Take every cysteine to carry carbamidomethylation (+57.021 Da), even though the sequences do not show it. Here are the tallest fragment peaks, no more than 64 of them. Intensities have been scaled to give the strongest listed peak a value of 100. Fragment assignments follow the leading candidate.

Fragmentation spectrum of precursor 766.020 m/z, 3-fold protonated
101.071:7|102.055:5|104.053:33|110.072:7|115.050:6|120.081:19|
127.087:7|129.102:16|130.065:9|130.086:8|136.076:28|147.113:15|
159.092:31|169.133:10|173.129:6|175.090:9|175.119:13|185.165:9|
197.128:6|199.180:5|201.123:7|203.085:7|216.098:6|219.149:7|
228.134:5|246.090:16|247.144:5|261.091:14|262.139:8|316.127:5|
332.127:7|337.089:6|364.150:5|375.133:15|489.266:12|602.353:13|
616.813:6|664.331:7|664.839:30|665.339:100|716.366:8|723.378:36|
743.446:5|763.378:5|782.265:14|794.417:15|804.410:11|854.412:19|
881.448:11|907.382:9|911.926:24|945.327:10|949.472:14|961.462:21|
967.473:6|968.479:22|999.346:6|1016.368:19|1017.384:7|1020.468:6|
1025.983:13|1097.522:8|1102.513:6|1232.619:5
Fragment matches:
mz,ion
147.113,y1
262.139,y2
489.266,y5
602.353,y6
804.410,y8
967.473,y9
854.412,y15(2+)
911.926,y16(2+)
961.462,y17(2+)
1025.983,y18(2+)
115.050,b1
246.090,b2
375.133,b3
129.102,y1-H2O
130.086,y1-NH3
228.134,int(IGG)
101.071,Q immonium
102.055,E immonium
104.053,M immonium
136.076,Y immonium
Top hit: (carb)-AMEVDERPTEQYSDIGGLDK
Probability correct: 99%
Formula: C95H150N26O38S
Bonds covered: 11 of 19
Source protein: 26S proteasome regulatory subunit 6A (PSMC3, P17980)
Organism: Homo sapiens
Observed mass: 2295.038 Da

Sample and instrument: Organism: Homo sapiens. Sample conditions: material: cell line; strain: KURAMOCHI. Protein cleavage by trypsin. Precursor fragmentation: HCD.